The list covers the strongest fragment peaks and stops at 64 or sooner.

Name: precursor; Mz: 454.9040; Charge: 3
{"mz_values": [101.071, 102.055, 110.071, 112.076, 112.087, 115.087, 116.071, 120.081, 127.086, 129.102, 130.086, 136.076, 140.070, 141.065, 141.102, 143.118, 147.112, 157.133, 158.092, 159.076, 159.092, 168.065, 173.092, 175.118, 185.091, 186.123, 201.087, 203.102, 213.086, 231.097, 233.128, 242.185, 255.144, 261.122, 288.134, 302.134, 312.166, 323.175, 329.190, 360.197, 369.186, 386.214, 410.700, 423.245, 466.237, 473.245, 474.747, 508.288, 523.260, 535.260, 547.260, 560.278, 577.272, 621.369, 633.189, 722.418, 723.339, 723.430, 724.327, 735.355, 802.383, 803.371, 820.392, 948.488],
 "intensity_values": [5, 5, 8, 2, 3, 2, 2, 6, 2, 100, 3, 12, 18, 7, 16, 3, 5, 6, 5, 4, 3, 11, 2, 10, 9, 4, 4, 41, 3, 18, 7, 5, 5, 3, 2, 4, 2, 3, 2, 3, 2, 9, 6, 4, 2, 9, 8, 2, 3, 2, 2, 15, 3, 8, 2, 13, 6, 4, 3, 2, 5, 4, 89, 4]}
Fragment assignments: 175.118 -> y1 +R, 329.190 -> y3 +GP, 386.214 -> y4 +G, 473.245 -> y5 +S, 560.278 -> y6 +S, 723.339 -> y7 +Y, 820.392 -> y8 +P, 410.700 -> y8²⁺, 948.488 -> y9 +K, 474.747 -> y9²⁺, 231.097 -> b2 +TE, 302.134 -> b3 +A, 158.092 -> y1-NH3, 255.144 -> y2-NH3, 312.166 -> y3-NH3, 369.186 -> y4-NH3, 802.383 -> y8-H2O, 803.371 -> y8-NH3, 466.237 -> y9-NH3²⁺, 213.086 -> b2-H2O, 203.102 -> a2, 173.092 -> internal-EA-CO, 201.087 -> internal-EA, 233.128 -> internal-PY-CO, 242.185 -> internal-LK, 261.122 -> internal-PY, 102.055 -> E immonium, 112.087 -> R-NH3 immonium, 136.076 -> Y immonium
Interpretation: TEALKPYSSGGPR
ID confidence: 0.99
Chemical formula: C59H95N17O20; Monoisotopic mass: 1361.6939 Da; Mass error: -2.8 ppm; Bonds covered: 10 of 12; From protein: Glucose-6-phosphate isomerase (GPI, P06744); Location: 168-180; Taxon: Homo sapiens; Order not fixed by the main ion series: T1-E2, G11-P12

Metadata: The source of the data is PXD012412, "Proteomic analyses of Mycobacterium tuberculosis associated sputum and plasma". Species in the dataset: Mycobacterium tuberculosis and Homo sapiens. The sample: extract: FASP tryptic digest. Proteins were cut into peptides with trypsin. The measurements used Q Exactive as the mass spectrometer and HCD for fragmentation.